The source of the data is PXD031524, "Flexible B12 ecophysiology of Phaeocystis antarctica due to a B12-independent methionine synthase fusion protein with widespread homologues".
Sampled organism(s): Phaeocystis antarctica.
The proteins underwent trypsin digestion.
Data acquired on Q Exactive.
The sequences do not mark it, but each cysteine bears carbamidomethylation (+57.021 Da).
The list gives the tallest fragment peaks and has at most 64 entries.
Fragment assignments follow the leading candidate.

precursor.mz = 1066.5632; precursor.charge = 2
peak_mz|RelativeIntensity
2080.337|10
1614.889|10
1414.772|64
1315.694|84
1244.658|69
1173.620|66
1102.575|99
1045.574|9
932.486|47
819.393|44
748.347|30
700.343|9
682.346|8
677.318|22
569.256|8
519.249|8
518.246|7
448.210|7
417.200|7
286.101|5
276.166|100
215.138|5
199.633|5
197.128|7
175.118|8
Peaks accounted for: 175.118 y1 | 276.166 y2 | 448.210 y4 | 519.249 y5 | 677.318 y7 | 748.347 y8 | 819.393 y9 | 932.486 y10 | 1045.574 y11 | 1102.575 y12 | 1173.620 y13 | 1244.658 y14 | 1315.694 y15 | 1414.772 y16 | 1614.889 y18 | 518.246 b5 | 700.343 b7-H2O | 197.128 int(TL-H2O) | 215.138 int(TL) | 417.200 int(LTDS)
Leading candidate: STLTDSLVAAAGIIAASAAGDTR
Estimated probability: 0.99
Other possibilities: none
Modified residues: none; Formula: C89H154N26O34; Monoisotopic mass: 2131.1121 Da; Error: -0.1 ppm; Bonds covered: 15 of 22; Order not shown by the fragments: S1-D5, S6-L7, S17-A18, G20-D21